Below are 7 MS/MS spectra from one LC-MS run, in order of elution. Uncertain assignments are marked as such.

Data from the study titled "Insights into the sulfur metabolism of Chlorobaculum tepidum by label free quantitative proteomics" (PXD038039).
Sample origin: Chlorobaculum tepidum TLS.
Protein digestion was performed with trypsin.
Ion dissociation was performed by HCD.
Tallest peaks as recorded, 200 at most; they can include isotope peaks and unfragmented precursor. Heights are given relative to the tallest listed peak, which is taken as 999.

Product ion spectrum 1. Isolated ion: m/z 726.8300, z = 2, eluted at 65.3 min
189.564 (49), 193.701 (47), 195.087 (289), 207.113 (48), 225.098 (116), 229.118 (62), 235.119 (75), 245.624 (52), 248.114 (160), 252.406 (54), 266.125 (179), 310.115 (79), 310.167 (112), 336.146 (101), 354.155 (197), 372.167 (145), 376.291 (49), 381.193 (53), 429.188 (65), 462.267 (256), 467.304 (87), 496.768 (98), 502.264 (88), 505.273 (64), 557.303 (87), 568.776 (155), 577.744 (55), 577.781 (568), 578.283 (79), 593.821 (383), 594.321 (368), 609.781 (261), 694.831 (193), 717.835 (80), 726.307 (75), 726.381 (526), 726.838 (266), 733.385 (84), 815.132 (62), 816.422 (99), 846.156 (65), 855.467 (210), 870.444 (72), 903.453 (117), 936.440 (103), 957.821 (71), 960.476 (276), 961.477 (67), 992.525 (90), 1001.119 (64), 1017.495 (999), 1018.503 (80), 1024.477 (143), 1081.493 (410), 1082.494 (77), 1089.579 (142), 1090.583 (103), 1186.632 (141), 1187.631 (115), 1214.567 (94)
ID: FSHGGSGM(ox)VDSISR
Confidence: 90%
Peak identities: 1017.495 y11-CH4SO, 577.781 y12-CH4SO²⁺, 1081.493 y11, 960.476 y10-CH4SO, 609.781 y12²⁺, 462.267 y4, 354.155 b3-H2O, 694.831 parent-CH4SO²⁺, 372.167 b3, 1024.477 y10, 903.453 y9-CH4SO, 816.422 y8-CH4SO, 1018.503 y11-CH4SO+i, 717.835 parent-H2O²⁺, 578.283 y12-CH4SO²⁺+i, 1082.494 y11+i, 961.477 y10-CH4SO+i, 429.188 b4, 207.113 a2

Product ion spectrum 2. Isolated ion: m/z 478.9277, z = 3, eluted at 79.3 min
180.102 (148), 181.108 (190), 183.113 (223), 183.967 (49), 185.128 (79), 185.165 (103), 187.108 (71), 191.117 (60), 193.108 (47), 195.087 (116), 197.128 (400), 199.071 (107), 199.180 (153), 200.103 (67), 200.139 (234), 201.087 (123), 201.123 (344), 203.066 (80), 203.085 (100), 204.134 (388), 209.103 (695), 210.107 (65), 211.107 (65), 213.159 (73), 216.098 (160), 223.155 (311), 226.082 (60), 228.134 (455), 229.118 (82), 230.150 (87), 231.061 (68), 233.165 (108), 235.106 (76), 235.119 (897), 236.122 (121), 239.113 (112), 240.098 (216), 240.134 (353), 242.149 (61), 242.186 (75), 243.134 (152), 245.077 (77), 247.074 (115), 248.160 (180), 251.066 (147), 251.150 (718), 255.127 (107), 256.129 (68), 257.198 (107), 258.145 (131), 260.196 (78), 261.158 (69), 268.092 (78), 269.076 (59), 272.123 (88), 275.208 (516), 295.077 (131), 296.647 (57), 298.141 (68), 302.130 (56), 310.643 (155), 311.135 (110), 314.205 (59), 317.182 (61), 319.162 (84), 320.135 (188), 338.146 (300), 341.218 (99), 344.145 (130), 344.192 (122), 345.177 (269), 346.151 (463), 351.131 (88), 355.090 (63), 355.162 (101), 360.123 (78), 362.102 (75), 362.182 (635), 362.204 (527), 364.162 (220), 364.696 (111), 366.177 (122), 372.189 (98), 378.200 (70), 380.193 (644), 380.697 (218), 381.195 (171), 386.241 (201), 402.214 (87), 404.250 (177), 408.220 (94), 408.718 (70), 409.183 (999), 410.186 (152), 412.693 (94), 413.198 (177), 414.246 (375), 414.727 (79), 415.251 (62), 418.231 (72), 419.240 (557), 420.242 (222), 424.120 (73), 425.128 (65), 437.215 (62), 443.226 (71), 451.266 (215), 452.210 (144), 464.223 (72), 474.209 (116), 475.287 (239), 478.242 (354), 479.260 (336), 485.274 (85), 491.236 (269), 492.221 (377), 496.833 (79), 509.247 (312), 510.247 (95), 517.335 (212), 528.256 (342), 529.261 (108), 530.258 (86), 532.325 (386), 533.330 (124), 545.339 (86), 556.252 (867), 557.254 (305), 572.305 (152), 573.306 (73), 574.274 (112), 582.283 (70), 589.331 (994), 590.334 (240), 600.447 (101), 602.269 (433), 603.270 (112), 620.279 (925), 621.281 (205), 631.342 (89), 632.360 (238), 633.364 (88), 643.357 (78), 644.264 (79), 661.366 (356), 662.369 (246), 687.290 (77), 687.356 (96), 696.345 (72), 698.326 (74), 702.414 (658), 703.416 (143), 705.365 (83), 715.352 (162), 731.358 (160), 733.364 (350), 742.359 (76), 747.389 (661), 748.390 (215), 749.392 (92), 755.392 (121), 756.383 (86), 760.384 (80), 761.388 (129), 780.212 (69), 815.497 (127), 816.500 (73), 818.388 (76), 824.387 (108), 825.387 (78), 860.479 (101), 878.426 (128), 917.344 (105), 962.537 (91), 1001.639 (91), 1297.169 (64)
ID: HPEQQLININTK
Confidence: 99%
Peak identities: 589.331 y5, 620.279 b5, 235.119 b2, 702.414 y6, 362.204 y3, 346.151 b3-H2O, 602.269 b5-H2O, 492.221 b4, 733.364 b6, 345.177 y3-NH3, 590.334 y5+i, 475.287 y4, 364.162 b3, 621.281 b5+i, 248.160 y2, 715.352 b6-H2O, 310.643 b5²⁺, 572.305 y5-NH3, 703.416 y6+i, 815.497 y7, 344.192 y3-H2O, 236.122 b2+i, 474.209 b4-H2O, 603.270 b5-H2O+i, 355.162 internal PEQ, 341.218 internal LIN, 230.150 y2-H2O, 705.365 a6, 573.306 y5-NH3+i, 816.500 y7+i, 464.223 a4, 443.226 internal NINT, 302.130 b5-NH3²⁺
Apparently also in the isolation window: HAEAFMDDIEKK, charge 3, m/z 478.56; its peaks: 209.103 b2, 275.208 y2, 338.146 b3, 404.250 y3, 409.183 b4, 517.335 y4, 556.252 b5, 632.360 y5, 687.290 b6, 747.389 y6, 878.426 y7, 917.344 b8

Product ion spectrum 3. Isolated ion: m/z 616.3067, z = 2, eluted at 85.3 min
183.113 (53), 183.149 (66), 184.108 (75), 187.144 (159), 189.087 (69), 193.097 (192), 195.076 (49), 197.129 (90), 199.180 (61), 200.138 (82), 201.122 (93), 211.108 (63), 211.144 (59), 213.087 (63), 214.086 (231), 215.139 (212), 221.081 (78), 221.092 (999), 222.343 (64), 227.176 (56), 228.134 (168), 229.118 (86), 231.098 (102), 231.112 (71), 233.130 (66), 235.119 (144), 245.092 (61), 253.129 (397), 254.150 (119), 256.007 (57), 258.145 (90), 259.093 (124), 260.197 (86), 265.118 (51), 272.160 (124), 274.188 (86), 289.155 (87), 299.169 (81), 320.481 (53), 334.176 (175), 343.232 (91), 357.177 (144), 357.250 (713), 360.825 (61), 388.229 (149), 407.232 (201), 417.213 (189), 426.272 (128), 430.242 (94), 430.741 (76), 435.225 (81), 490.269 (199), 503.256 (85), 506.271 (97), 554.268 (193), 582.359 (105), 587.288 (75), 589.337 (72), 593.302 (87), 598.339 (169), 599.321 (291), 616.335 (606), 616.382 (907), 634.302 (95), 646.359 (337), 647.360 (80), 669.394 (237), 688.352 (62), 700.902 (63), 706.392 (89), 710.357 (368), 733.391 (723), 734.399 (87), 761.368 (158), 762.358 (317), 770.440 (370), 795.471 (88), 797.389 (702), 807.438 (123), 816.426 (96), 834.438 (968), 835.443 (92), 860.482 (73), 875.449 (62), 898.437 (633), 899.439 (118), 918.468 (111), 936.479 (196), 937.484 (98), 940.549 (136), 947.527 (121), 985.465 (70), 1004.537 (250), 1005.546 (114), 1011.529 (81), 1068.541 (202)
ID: YGLTSGVM(ox)M(ox)IK
Confidence: 99%
Peak identities: 221.092 b2, 834.438 y8-CH4SO, 733.391 y7-CH4SO, 797.389 y7, 898.437 y8, 710.357 y6, 646.359 y6-CH4SO, 1068.541 y10, 407.232 y3, 490.269 y4-CH4SO, 554.268 y4, 193.097 a2, 417.213 b4-H2O, 334.176 b3, 272.160 internal GLT, 947.527 y9-CH4SO, 254.150 internal GLT-H2O, 899.439 y8+i, 835.443 y8-CH4SO+i, 343.232 y3-CH4SO, 734.399 y7-CH4SO+i, 260.197 y2, 1011.529 y9, 435.225 b4, 647.360 y6-CH4SO+i, 589.337 y5-CH4SO

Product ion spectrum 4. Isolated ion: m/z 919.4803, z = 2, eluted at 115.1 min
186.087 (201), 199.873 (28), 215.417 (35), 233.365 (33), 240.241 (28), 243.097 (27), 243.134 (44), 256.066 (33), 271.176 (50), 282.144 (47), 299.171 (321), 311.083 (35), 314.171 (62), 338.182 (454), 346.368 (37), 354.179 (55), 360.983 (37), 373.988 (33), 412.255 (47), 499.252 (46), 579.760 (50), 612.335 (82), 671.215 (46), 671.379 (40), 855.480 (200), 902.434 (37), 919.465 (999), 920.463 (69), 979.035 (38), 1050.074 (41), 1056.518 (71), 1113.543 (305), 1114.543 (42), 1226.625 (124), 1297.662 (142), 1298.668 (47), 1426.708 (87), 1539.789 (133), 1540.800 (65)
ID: NAIIEAIGHPQQIDYR
Confidence: 99%
Peak identities: 338.182 y2, 299.171 b3, 1113.543 y9, 186.087 b2, 1297.662 y11, 1539.789 y13, 1226.625 y10, 1426.708 y12, 612.335 b6, 1056.518 y8, 1540.800 y13+i, 314.171 internal IEA, 354.179 internal PQQ, 271.176 a3, 282.144 b3-NH3, 1298.668 y11+i, 412.255 b4, 243.134 internal IE, 1114.543 y9+i, 902.434 y7-NH3

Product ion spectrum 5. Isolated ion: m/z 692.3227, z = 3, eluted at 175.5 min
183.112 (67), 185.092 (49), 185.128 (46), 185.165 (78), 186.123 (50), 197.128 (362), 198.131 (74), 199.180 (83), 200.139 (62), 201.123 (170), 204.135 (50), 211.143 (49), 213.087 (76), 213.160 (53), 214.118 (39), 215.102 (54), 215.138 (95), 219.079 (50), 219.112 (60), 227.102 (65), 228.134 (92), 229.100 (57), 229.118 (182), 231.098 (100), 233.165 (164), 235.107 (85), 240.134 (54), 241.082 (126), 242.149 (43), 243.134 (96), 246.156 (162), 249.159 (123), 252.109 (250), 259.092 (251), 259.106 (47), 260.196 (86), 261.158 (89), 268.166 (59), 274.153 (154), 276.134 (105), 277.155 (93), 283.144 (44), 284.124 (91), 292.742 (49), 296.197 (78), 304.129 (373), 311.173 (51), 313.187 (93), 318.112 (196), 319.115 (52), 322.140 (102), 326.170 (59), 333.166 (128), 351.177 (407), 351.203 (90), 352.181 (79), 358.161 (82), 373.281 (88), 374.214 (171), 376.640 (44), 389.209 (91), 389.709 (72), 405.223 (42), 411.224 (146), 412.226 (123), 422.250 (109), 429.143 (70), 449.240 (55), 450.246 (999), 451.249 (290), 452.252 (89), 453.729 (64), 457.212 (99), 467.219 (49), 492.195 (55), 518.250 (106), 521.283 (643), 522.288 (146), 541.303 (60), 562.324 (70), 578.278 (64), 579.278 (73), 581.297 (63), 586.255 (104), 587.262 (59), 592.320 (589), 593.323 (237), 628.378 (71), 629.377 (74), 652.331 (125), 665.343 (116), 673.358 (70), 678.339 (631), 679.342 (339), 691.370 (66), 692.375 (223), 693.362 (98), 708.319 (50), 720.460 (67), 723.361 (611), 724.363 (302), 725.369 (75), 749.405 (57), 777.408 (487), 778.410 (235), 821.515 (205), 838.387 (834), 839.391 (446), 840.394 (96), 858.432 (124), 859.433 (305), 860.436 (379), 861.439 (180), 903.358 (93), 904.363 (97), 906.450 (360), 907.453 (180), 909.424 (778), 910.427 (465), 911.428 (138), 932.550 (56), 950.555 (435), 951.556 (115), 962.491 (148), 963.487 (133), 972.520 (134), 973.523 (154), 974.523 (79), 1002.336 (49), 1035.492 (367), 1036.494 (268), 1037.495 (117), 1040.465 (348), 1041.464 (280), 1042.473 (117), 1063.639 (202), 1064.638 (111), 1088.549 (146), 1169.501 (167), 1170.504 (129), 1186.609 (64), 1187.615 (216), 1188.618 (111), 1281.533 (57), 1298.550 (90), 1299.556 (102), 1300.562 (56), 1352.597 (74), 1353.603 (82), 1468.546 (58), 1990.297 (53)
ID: HNVVPMVEEMADMAFQAR
Confidence: 99%
Peak identities: 450.246 b4, 838.387 y7, 909.424 y8, 521.283 y4, 678.339 b6, 723.361 y6, 592.320 y5, 777.408 b7, 910.427 y8+i, 839.391 y7+i, 351.177 b3, 1035.492 b9, 197.128 internal VP, 906.450 b8, 1040.465 y9, 679.342 b6+i, 724.363 y6+i, 451.249 b4+i, 1041.464 y9+i, 1036.494 b9+i, 259.092 internal EE, 252.109 b2, 593.323 y5+i, 778.410 b7+i, 318.112 internal MAD, 229.118 internal VE, 907.453 b8+i, 374.214 y3, 201.123 internal VE-CO, 1169.501 y10, 246.156 y2, 274.153 b5²⁺, 522.288 y4+i, 911.428 y8+2i, 1170.504 y10+i, 333.166 b3-H2O, 241.082 internal EE-H2O, 1042.473 y9+2i, 1037.495 b9+2i, 422.250 a4, 518.250 b9²⁺, 276.134 internal FQ, 586.255 internal PMVEE, 1299.556 y11+i, 231.098 internal EE-CO, 457.212 internal PMVE, 840.394 y7+2i, 313.187 internal NVV, 389.209 b7²⁺, 1298.550 y11, 452.252 b4+2i, 358.161 internal VEE, 1353.603 b12+i, 352.181 b3+i, 296.197 internal VVP, 725.369 y6+2i, 198.131 internal VP+i, 1352.597 b12, 389.709 b7²⁺+i, 453.729 b8²⁺, 219.112 internal AF, 587.262 internal PMVEE+i, 229.100 internal PM, 1281.533 y11-NH3, 1300.562 y11+2i, 319.115 internal MAD+i, 186.123 internal NV-CO, 214.118 internal NV
Apparently also in the isolation window: SSFLETAYLLIK, charge 2, m/z 692.89; its peaks: 260.196 y2, 322.140 b3, 373.281 y3, 720.460 y6, 821.515 y7, 950.555 y8, 1063.639 y9

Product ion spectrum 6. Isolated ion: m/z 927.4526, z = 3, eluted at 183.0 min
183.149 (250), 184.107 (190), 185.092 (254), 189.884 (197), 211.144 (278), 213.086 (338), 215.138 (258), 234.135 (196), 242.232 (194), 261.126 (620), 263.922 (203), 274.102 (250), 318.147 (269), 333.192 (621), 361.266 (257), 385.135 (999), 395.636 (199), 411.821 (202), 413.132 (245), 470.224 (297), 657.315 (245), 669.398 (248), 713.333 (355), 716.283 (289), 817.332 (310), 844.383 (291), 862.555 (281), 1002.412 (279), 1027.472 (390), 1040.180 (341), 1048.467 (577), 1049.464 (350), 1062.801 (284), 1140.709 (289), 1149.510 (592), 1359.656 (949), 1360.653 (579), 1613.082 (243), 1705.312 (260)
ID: ETGDLIM(ox)LGIGGFTPLTGFMGHADWK
Confidence: 60%
Peak identities: 385.135 b4-H2O, 1359.656 y12, 333.192 y2, 1149.510 y10, 1360.653 y12+i, 1048.467 y9, 713.333 y6, 1049.464 y9+i, 213.086 b2-H2O, 844.383 y7, 318.147 internal M(ox)LG, 274.102 internal TGD

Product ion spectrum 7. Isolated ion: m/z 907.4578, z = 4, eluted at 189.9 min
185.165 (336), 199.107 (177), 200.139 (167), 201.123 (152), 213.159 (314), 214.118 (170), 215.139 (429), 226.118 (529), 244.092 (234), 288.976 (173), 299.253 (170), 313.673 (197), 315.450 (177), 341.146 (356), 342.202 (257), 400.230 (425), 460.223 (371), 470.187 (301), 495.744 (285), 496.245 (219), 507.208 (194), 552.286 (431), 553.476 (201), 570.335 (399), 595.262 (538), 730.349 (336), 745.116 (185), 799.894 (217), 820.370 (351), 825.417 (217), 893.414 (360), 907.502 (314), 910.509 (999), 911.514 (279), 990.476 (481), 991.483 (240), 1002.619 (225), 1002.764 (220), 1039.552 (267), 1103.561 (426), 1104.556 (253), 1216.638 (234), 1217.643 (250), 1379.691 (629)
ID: HAAWEPQVAILLQVAQDTFEPQDEPSGVGLPGAR
Confidence: 90%
Peak identities: 910.509 y10, 1379.691 y14, 595.262 b5, 226.118 internal PQ, 990.476 b9, 552.286 b10²⁺, 1103.561 b10, 400.230 y4, 570.335 y6, 460.223 b8²⁺, 341.146 internal PQD, 820.370 b7, 470.187 internal EPQD, 495.744 b9²⁺, 911.514 y10+i, 1039.552 y11, 1104.556 b10+i, 1217.643 b11+i, 991.483 b9+i, 244.092 internal QD, 1216.638 b11, 496.245 b9²⁺+i, 214.118 internal GVG